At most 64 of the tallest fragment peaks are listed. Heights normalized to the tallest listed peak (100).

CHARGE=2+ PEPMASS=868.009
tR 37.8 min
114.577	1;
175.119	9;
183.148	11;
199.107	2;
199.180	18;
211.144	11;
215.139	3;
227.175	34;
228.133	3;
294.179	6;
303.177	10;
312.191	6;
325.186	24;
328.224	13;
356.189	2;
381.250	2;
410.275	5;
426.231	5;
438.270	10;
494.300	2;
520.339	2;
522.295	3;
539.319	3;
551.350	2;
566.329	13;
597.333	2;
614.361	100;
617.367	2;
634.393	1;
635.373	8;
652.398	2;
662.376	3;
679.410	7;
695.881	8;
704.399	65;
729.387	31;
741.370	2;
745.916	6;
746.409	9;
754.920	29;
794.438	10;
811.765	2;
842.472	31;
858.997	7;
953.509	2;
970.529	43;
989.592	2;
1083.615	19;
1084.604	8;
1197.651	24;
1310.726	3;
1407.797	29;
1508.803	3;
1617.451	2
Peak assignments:
* 614.361 = y5
* 704.399 = y12²⁺
* 970.529 = y8
* 227.175 = b2
* 729.387 = y6
* 842.472 = y7
* 754.920 = y13²⁺
* 1407.797 = y12
* 1197.651 = y10
* 325.186 = PLN internal
* 1083.615 = y9
* 199.180 = a2
* 328.224 = b3
* 566.329 = PLNLQ internal
* 183.148 = PL-CO internal
* 211.144 = PL internal
* 303.177 = y2
* 438.270 = PLNL internal
* 746.409 = y13-NH3²⁺
* 175.119 = y1
* 635.373 = b6-NH3
* 695.881 = y12-NH3²⁺
* 679.410 = PLNLQI internal
* 858.997 = precursor-H2O²⁺
* 745.916 = y13-H2O²⁺
* 294.179 = LTP-H2O internal
* 312.191 = LTP internal
* 426.231 = TPLN internal
* 215.139 = LT internal
* 228.133 = LN internal
* 953.509 = y8-NH3
* 356.189 = NLQ internal
* 989.592 = b9-NH3
* 597.333 = y5-NH3
* 199.107 = TP internal
* 652.398 = b6
* 634.393 = b6-H2O
Best hit: LLTPLNLQIDPTIQR
Posterior probability: 99%
PTMs: none | Intensity explained: 92% | Backbone bonds with an ion: 10 of 14 | Measured neutral mass: 1734.003 Da | Order taken from the database: P4-L5, P11-I13

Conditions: Material from Homo sapiens was analysed. The study tests whether the deubiquitinase OTUB1 is hydroxylated by the asparagine hydroxylase FIH on N22, and how this affects its interactions and cellular metabolism. FLAG-tagged OTUB1 was immunoprecipitated from HEK293 cells after FIH knockdown or non-targeting siRNA, and in a second experiment wild-type versus N22A OTUB1 interactomes were compared against empty-vector controls. Recorded for this sample: strain: HEK293; material: cells; extract: anti-FLAG immunoprecipitate; treatment: non-targeting siRNA. The method of fragmentation was HCD.